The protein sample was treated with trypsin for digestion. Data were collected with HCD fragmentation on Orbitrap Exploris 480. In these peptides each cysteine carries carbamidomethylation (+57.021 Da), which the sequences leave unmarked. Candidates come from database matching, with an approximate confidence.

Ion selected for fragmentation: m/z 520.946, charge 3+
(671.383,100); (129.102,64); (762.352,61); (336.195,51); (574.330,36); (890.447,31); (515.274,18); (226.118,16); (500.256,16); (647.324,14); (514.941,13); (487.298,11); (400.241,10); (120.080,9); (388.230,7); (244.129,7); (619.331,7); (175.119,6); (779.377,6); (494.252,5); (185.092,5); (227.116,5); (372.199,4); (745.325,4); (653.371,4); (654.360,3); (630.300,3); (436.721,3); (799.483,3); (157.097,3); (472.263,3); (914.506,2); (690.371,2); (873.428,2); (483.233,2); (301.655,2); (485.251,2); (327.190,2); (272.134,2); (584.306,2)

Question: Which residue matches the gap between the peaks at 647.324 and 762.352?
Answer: The separation is 115.028, consistent with aspartate (D) at residue mass 115.027.

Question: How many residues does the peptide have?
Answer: Residues: 13.

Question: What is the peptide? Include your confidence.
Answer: SRQQFDKPSVVNR
Chance of being right: 0.99
Other possibilities: none found

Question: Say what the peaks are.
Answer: 120.08 (immonium F), 157.10 (internal-PS-CO), 175.12 (y1), 185.09 (internal-PS), 227.12 (b2-NH3), 244.13 (internal-DK), 272.13 (y2-NH3), 327.19 (y6-H2O(2+)), 336.20 (y6(2+)), 372.20 (b3), 388.23 (y3), 400.24 (y7(2+)), 436.72 (b7-H2O(2+)), 472.26 (a4), 483.23 (b4-NH3), 485.25 (b8-H2O(2+)), 487.30 (y4), 494.25 (b8(2+)), 500.26 (b4), 514.94 (p-H2O(3+)), 515.27 (p-NH3(3+)), 574.33 (y5), 619.33 (a5), 630.30 (b5-NH3), 647.32 (b5), 653.37 (y6-H2O), 654.36 (y6-NH3), 671.38 (y6), 745.33 (b6-NH3), 762.35 (b6), 799.48 (y7), 873.43 (b7-NH3), 890.45 (b7), 914.51 (y8)